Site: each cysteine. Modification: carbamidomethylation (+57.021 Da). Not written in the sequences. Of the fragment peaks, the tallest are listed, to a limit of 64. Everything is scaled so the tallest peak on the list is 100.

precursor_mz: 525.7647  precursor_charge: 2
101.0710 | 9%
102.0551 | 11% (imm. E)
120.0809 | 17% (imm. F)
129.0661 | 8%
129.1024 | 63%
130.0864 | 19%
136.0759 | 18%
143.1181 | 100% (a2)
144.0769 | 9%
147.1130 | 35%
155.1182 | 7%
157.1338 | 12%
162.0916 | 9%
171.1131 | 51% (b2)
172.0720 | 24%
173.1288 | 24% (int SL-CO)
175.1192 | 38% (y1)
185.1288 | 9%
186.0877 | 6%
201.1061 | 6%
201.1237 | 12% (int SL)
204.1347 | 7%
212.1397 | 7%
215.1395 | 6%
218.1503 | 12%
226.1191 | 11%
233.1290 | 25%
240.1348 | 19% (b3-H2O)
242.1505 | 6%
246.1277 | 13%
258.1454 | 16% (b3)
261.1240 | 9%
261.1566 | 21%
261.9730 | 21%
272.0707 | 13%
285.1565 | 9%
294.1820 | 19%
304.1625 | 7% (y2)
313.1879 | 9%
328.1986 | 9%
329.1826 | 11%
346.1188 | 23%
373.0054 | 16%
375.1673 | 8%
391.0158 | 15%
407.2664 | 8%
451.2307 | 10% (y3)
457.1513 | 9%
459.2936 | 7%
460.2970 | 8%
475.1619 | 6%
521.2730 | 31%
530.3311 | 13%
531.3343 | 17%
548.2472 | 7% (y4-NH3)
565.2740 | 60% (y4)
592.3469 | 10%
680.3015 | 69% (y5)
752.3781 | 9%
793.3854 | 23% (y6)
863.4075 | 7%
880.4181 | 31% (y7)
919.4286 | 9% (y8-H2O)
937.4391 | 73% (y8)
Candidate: LGSLDNFER
Match confidence: high, 99%
Formula: C45H71N13O16; Calculated monoisotopic mass: 1049.5142 Da; Precursor error: +0.6 ppm; Bonds covered: 8 of 8; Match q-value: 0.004; From protein: Protein GrpE (grpE, Q8RH07); Location: 102-110; Species: Fusobacterium nucleatum; Residues whose order the peaks leave open: none

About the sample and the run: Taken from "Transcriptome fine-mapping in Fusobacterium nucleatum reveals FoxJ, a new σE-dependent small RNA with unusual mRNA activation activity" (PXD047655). This sample is of Fusobacterium nucleatum subsp. nucleatum ATCC 23726 origin. The sample: strain: ATCC 23726; material: cells; genome: NZ_CP028109.1. Peptides were generated by digestion with trypsin. Setup: Orbitrap Fusion, HCD.